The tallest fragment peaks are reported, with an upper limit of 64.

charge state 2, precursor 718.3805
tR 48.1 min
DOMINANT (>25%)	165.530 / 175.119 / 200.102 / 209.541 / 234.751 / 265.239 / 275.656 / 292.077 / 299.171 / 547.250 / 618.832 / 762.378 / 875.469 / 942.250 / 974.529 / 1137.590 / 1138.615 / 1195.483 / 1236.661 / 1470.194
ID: AQVYVLSKEEGGR
Assignment confidence: very high, 99%
Calculated monoisotopic mass: 1434.7467 Da
Intensity explained: 64%
Cleavages seen: 7 of 12
Organism: Aquifex aeolicus
Observed mass: 1434.746 Da
Residues the ladder does not order: A1-Q2, S7-K8, E9-G12
Labelled peaks:
* 175.119 = y1
* 200.102 = b2
* 299.171 = b3
* 547.250 = y5
* 618.832 = y11²⁺
* 762.378 = y7
* 875.469 = y8
* 974.529 = y9
* 1137.590 = y10
* 1236.661 = y11

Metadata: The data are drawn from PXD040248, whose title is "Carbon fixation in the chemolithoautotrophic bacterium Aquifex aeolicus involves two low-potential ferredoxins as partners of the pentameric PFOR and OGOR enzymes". The sample was sourced from Aquifex aeolicus. The protease here was trypsin. The measurements used Q Exactive as the mass spectrometer and HCD for fragmentation.